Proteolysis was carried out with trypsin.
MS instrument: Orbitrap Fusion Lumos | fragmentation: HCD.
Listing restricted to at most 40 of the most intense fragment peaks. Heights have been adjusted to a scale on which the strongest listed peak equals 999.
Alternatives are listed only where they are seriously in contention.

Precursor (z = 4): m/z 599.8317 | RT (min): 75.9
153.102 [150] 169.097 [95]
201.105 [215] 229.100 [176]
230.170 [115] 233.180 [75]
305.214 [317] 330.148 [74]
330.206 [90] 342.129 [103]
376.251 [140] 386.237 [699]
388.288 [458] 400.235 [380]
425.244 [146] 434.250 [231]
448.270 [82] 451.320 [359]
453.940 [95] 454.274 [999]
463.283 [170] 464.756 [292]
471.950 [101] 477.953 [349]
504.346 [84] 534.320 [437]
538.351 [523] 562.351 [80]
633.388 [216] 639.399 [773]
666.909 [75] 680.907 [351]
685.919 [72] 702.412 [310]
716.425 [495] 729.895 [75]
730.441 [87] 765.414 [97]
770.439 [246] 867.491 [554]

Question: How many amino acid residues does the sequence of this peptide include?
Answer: 14 residues.

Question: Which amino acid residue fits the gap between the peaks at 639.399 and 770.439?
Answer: That is a gap of 131.040, so it matches methionine (M) (residue mass 131.040).

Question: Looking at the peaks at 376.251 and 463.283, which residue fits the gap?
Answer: Taking the difference yields 87.032, in agreement with serine (S), residue mass 87.032.

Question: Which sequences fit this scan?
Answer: (tmtpro)-ASAVS(ph)PEK(tmtpro)APMTSK(tmtpro)
Estimated probability: 99%
Close rivals: nothing close

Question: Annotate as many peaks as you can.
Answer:
| m/z | ion |
|---|---|
| 169.097 | internal AP |
| 201.105 | internal PM-CO |
| 229.100 | internal PM |
| 305.214 | whole tag |
| 330.148 | internal PMT |
| 376.251 | b1 |
| 425.244 | y5-H2O^2 |
| 434.250 | y5^2 |
| 451.320 | y1 |
| 463.283 | b2 |
| 504.346 | internal K(tmtpro)A |
| 534.320 | b3 |
| 538.351 | y2 |
| 562.351 | internal EK(tmtpro) |
| 633.388 | b4 |
| 639.399 | y3 |
| 680.907 | b8-H3PO4^2 |
| 685.919 | y7^2 |
| 702.412 | b5-H3PO4 |
| 716.425 | b9-H3PO4^2 |
| 729.895 | b8^2 |
| 730.441 | internal PEK(tmtpro)A |
| 765.414 | b9^2 |
| 770.439 | y4 |
| 867.491 | y5 |

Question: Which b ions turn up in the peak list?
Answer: b1, b2, b3, b4, b8 and b9.